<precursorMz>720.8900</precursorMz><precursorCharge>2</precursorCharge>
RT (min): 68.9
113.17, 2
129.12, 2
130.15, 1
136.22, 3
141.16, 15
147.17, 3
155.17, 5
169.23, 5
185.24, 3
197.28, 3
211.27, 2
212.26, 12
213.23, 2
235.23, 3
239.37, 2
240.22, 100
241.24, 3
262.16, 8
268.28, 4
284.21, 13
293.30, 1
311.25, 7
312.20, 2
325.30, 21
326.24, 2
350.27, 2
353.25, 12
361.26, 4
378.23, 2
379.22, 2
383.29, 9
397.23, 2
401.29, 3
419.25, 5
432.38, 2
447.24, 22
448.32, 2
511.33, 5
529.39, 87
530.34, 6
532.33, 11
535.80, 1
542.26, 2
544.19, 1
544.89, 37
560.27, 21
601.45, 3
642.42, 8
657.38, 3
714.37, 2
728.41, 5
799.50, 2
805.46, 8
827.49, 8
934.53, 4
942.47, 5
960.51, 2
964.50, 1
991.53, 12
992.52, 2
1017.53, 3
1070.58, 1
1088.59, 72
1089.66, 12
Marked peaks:
129.12: y1-H2O
136.22: Imm-Y
141.16: b2
147.17: y1
212.26: a3
240.22: b3
262.16: y2
325.30: a4
353.25: b4
361.26: y3
511.33: y5-H2O
529.39: y5
530.34: y5 isotope
544.89: y10 2+
601.45: y11 2+
642.42: y6
799.50: b8
805.46: y7
934.53: y8
991.53: y9
992.52: y9 isotope
1070.58: y10-H2O
1088.59: y10
1089.66: y10 isotope
Matches:
  [+26.0157]-GGVIPGEYIPAVDK [90%]
Modified residues: an acetaldehyde adduct on the N-terminus
Precursor mass error: -0.4 ppm
Observed mass: 1439.765 Da

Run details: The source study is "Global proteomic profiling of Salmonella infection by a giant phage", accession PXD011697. Sample: Salmonella phage SPN3US. Protein cleavage by trypsin. The spectra were recorded on Orbitrap Fusion Lumos. Expect fragment mass errors of up to 0.5 m/z.